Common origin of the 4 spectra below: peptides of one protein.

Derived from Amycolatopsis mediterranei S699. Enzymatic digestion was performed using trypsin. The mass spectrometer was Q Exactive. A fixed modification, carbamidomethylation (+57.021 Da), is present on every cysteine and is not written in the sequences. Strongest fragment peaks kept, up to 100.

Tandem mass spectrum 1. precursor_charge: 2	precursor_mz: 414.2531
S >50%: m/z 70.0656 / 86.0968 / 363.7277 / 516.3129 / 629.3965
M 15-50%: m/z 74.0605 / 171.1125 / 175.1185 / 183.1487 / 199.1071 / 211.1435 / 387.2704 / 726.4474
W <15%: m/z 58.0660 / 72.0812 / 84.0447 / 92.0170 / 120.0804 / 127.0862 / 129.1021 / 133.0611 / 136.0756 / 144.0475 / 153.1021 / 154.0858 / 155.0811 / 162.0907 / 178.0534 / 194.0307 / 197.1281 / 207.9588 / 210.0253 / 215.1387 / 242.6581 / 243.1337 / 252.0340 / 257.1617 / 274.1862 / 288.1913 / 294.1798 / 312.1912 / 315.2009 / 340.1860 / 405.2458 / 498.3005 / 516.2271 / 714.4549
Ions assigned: 175.1185 = y1 +R | 274.1862 = y2 +V | 387.2704 = y3 +L | 516.3129 = y4 +E | 629.3965 = y5 +L | 315.2009 = y5^2+ | 726.4474 = y6 +P | 363.7277 = y6^2+ | 199.1071 = b2 +TP | 312.1912 = b3 +L | 257.1617 = y2-NH3 | 498.3005 = y4-H2O | 294.1798 = b3-H2O | 74.0605 = a1 | 171.1125 = a2 | 405.2458 = prec-H2O^2+ | 183.1487 = PL-CO internal | 211.1435 = PL internal | 215.1387 = LE-CO internal | 243.1337 = LE internal | 340.1860 = PLE internal | 70.0656 = imm. P | 72.0812 = imm. V | 84.0447 = imm. E-H2O | 86.0968 = imm. L/I
Best hit: TPLELVR - very strong

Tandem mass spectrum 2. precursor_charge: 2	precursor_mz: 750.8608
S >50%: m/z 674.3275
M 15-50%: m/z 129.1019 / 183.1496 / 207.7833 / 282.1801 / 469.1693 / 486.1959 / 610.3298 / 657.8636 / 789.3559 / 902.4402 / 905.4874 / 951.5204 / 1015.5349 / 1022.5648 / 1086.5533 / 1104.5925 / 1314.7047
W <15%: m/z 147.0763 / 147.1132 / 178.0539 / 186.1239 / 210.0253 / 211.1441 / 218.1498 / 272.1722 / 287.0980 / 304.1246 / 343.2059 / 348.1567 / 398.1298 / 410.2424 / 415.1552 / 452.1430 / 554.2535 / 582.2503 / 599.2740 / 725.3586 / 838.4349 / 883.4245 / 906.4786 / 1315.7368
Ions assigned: 343.2059 = y3 +PAR | 674.3275 = y6 +PM[+15.9949]S | 789.3559 = y7 +D | 902.4402 = y8 +I | 1015.5349 = y9 +L | 1086.5533 = y10 +A | 287.0980 = b3 +DGN | 415.1552 = b4 +Q | 486.1959 = b5 +A | 599.2740 = b6 +L | 610.3298 = y6-CH4SO | 725.3586 = y7-CH4SO | 838.4349 = y8-CH4SO | 951.5204 = y9-CH4SO | 1022.5648 = y10-CH4SO | 398.1298 = b4-NH3 | 469.1693 = b5-NH3 | 582.2503 = b6-NH3
Best hit: DGNQALIDPM[+15.9949]SPAR - very strong

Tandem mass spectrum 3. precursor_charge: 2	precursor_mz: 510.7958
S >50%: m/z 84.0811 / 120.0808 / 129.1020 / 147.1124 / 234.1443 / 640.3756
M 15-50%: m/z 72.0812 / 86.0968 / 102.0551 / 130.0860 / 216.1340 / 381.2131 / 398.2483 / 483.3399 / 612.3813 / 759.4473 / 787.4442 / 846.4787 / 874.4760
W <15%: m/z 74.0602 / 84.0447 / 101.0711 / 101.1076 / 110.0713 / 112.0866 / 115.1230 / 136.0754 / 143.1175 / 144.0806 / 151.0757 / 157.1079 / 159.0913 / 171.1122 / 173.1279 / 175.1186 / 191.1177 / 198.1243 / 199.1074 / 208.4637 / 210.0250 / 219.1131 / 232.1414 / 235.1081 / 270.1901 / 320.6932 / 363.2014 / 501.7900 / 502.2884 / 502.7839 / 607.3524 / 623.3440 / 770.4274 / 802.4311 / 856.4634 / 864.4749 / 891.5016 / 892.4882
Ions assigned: 147.1124 = y1 +K | 234.1443 = y2 +S | 381.2131 = y3 +F | 623.3440 = y5 +IE | 864.4749 = y7 +LQ | 270.1901 = b2 +RL | 398.2483 = b3 +Q | 640.3756 = b5 +IE | 320.6932 = b5^2+ | 787.4442 = b6 +F | 874.4760 = b7 +S | 129.1020 = y1-H2O | 130.0860 = y1-NH3 | 216.1340 = y2-H2O | 363.2014 = y3-H2O | 846.4787 = y7-H2O | 770.4274 = b6-NH3 | 856.4634 = b7-H2O | 612.3813 = a5 | 759.4473 = a6 | 501.7900 = prec-H2O^2+ | 502.2884 = prec-NH3^2+ | 235.1081 = FS internal | 84.0447 = imm. E-H2O | 84.0811 = imm. K-NH3 | 86.0968 = imm. L/I | 101.0711 = imm. Q | 101.1076 = imm. K | 102.0551 = imm. E | 112.0866 = imm. R-NH3 | 120.0808 = imm. F
Best hit: RLQIEFSK - very strong

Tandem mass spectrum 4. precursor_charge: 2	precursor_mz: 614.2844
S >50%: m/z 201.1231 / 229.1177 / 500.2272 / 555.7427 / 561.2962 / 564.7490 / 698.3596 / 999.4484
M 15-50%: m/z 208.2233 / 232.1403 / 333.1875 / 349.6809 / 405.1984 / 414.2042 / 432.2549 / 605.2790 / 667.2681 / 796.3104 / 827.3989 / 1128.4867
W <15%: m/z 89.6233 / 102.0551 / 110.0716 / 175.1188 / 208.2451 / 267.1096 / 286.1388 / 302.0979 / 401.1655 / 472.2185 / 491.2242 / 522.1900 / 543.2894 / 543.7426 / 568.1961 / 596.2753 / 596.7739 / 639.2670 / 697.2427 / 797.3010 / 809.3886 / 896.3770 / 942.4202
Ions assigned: 175.1188 = y1 +R | 232.1403 = y2 +G | 333.1875 = y3 +T | 432.2549 = y4 +V | 561.2962 = y5 +E | 698.3596 = y6 +H | 349.6809 = y6^2+ | 827.3989 = y7 +E | 414.2042 = y7^2+ | 942.4202 = y8 +D | 999.4484 = y9 +G | 500.2272 = y9^2+ | 1128.4867 = y10 +E | 564.7490 = y10^2+ | 229.1177 = b2 +VE | 286.1388 = b3 +G | 401.1655 = b4 +D | 667.2681 = b6 +EH | 796.3104 = b7 +E | 543.2894 = y5-H2O | 809.3886 = y7-H2O | 405.1984 = y7-H2O^2+ | 491.2242 = y9-H2O^2+ | 555.7427 = y10-H2O^2+ | 201.1231 = a2 | 605.2790 = prec-H2O^2+ | 267.1096 = EH internal | 302.0979 = EGD internal | 102.0551 = imm. E | 110.0716 = imm. H
Best hit: VEGDEHEVTGR - very strong

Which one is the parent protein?
2-isopropylmalate synthase (leuA, A0A9R0P722).

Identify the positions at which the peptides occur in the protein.
DGNQALIDPMSPAR (41-54), RLQIEFSK (412-419), TPLELVR (450-456), VEGDEHEVTGR (475-485).

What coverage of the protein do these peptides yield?
They account for 40 of the protein's 561 residues (7%).